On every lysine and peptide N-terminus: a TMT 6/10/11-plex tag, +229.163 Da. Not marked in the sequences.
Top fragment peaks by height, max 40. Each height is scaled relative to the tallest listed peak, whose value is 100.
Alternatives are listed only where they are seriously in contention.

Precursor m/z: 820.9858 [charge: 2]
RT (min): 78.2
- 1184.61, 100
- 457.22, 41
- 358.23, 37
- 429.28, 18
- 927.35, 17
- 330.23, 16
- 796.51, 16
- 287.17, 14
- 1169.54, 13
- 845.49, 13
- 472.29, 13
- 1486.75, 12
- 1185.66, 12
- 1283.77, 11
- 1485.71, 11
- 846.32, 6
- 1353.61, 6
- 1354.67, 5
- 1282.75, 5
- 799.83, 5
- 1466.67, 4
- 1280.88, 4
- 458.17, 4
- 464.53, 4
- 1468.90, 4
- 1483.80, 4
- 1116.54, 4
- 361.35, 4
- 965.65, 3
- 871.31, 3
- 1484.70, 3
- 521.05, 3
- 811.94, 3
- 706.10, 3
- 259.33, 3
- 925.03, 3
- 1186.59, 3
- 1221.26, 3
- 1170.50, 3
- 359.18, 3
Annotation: a1 259.33, b1 287.17, a2 330.23, b2 358.23, a3 429.28, b3 457.22, b3 iso1 458.17, y4 472.29, b6 796.51, p-18^2 811.94, y7 845.49, y7 iso1 846.32, b7 927.35, b9 1169.54, b9 iso1 1170.50, y10 1184.61, y10 iso1 1185.66, b10 1282.75, y11 1283.77, b11 1353.61, b12 1466.67
Match: GAVPLEMLEIALR (99%)
Modifications: only the fixed ones
Formula: C71[13C]4H130N17[15N]O20S
Precursor mass error: +2.2 ppm
Backbone bonds with an ion: 9 of 12
Protein's organism: Homo sapiens
Precursor neutral mass: 1639.957 Da

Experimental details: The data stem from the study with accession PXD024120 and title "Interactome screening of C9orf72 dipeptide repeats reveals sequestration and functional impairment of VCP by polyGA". The sample is from Homo sapiens. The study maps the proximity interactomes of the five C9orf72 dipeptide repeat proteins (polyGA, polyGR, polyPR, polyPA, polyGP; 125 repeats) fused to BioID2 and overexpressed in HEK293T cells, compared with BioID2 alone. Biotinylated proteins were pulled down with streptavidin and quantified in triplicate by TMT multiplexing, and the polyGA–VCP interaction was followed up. The sample: strain: HEK293T; material: cells; extract: streptavidin pull-down of biotinylated proteins; mixed conditions: BioID2 alone, BioID2-polyGP, -polyGA, -polyPA, -polyGR, -polyPR, pools. Protease for the digest: trypsin. The fragmentation method was CID, and the measurements were made on Orbitrap Fusion Lumos. The fragment scans are low resolution (about ±0.5 m/z).